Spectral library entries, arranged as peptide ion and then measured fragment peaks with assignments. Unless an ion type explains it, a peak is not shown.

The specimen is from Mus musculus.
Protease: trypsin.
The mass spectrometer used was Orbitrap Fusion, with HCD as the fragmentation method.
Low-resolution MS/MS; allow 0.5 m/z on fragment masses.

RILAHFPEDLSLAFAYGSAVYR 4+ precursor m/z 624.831
120.25|21% <Imm-F>
128.97|12% <a(1)>
136.04|55% <Imm-Y>
157.00|58% <y(1)-H2O>
321.12|6% <y(2)-NH3>
338.34|11% <y(2)>
408.39|8% <y(7)^2>
437.28|10% <y(3)>
491.36|6% <y(4)-NH3>
508.18|19% <y(4)>
540.38|42% <b(9)^2>
591.37|12% <b(5)>
595.23|19% <y(5)>
596.81|38% <b(10)^2>
631.37|100% <b(11)-H2O^2>
640.45|53% <b(11)^2>
652.32|67% <y(6)>
697.00|32% <b(12)^2>
732.55|96% <b(13)^2>
738.51|26% <b(6)>
806.14|17% <b(14)^2>
815.38|61% <y(7)>
816.35|30% <y(7) iso1>
886.50|18% <y(8)>
1016.58|5% <y(9)-NH3>
1030.59|4% <b(19)^2>
1033.64|9% <y(9)>
1034.58|6% <y(9) iso1>
1061.49|5% <b(9)-H2O>
ID confidence: firm, 99%

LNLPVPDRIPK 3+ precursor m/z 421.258
200.11|28% <a(2)>
211.13|24% <b(2)-NH3>
228.15|36% <b(2)>
244.18|10% <y(2)>
341.22|8% <b(3)>
363.36|48% <y(6)^2>
444.31|19% <b(8)-H2O^2>
461.41|8% <y(8)^2>
513.30|10% <y(4)>
537.31|12% <b(5)>
628.34|8% <y(5)>
707.38|8% <y(6)-H2O>
725.35|100% <y(6)>
726.40|48% <y(6) iso1>
824.52|12% <y(7)>
825.43|5% <y(7) iso1>
921.48|15% <y(8)>
922.52|9% <y(8) iso1>
ID confidence: firm, 99%

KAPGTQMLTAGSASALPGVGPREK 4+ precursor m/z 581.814
129.04|42% <y(1)-H2O>
343.34|14% <y(6)^2>
357.60|16% <b(7)^2>
420.23|22% <y(8)^2>
455.27|11% <b(5)>
529.36|25% <y(4)>
586.36|26% <y(5)>
654.48|19% <y(14)-H2O^2>
663.46|33% <y(14)^2>
685.42|17% <y(6)>
699.06|34% <y(15)^2>
714.45|43% <b(7)>
742.39|18% <y(7)>
749.48|37% <y(16)^2>
806.17|12% <y(17)^2>
839.43|100% <y(8)>
840.47|53% <y(8) iso1>
928.40|7% <b(9)>
952.55|19% <y(9)>
953.51|5% <y(9) iso1>
1014.84|4% <y(21)^2>
1023.66|8% <y(10)>
1110.57|10% <y(11)>
1111.63|7% <y(11) iso1>
1181.81|2% <y(12)>
ID confidence: firm, 99%

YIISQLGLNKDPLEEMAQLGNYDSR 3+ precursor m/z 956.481
135.98|26% <Imm-Y>
157.00|48% <y(1)-H2O>
175.07|23% <y(1)>
249.13|42% <a(2)>
262.11|34% <y(2)>
277.14|33% <b(2)>
540.34|15% <y(4)>
654.16|15% <y(5)>
711.35|100% <y(6)>
712.31|44% <y(6) iso1>
793.33|16% <b(14)^2>
824.37|60% <y(7)>
825.53|25% <y(7) iso1>
952.41|46% <y(8)>
953.41|28% <y(8) iso1>
1023.47|72% <y(9)>
1024.47|23% <y(9) iso1>
1075.73|30% <y(19)^2>
1130.71|21% <b(10)>
1137.47|26% <y(10)-NH3>
1239.81|38% <y(22)^2>
1245.76|35% <b(11)>
1283.57|19% <y(11)>
ID confidence: firm, 99%